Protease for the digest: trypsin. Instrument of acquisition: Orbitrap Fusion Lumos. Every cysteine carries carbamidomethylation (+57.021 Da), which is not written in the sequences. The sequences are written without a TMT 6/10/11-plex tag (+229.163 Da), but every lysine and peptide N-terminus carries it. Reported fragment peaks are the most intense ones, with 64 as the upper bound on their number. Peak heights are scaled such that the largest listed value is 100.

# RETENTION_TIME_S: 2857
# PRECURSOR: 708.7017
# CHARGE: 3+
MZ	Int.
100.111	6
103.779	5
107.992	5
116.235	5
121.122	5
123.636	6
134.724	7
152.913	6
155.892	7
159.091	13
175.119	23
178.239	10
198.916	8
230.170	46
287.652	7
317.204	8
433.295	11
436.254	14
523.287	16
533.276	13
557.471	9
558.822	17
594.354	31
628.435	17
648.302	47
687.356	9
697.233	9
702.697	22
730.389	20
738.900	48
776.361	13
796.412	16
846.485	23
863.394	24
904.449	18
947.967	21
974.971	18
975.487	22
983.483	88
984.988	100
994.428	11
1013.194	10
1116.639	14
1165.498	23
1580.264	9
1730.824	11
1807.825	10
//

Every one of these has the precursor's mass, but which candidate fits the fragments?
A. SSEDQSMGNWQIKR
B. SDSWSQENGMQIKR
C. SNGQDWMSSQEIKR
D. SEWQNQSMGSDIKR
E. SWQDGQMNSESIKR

A, SSEDQSMGNWQIKR.

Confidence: high, 99%
Interpreted peaks: W immonium at 159.091, y1 at 175.119, intact tag at 230.170, b1 at 317.204, b3 at 533.276, y3-NH3 at 628.435, b4 at 648.302, precursor-H2O^3 at 702.697, y10-NH3^2 at 730.389, y10^2 at 738.900, b5 at 776.361, y11^2 at 796.412, b6 at 863.394, y13^2 at 904.449, b13^2 at 975.487, b7 at 994.428, b9 at 1165.498